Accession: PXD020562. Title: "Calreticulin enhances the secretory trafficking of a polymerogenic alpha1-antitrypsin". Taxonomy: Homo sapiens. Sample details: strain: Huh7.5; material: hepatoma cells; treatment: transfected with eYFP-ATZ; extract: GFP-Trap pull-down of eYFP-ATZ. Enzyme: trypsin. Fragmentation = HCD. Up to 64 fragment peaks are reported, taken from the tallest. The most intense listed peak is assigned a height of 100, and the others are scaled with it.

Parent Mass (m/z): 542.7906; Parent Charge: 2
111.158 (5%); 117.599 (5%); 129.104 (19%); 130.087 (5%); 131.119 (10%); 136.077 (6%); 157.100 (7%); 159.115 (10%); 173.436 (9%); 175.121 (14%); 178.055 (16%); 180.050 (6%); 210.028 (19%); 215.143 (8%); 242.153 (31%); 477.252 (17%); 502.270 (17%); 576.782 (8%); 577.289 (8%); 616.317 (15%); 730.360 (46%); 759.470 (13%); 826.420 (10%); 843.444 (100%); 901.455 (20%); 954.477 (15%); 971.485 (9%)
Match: IQLNNPTER
Match confidence: 99%
Modified residues: none; Precursor error: -0.6 ppm; Matched intensity: 59%; Bond coverage: 5 of 8; Source protein: Uncharacterized protein KIAA2013 (KIAA2013, Q8IYS2); Position in protein: 206-214; Species: Homo sapiens
Fragment ions:
843.444,y7
730.360,y6
242.153,b2
502.270,y4
477.252,y8-H2O++
954.477,y8-NH3
616.317,y5
175.121,y1
826.420,y7-NH3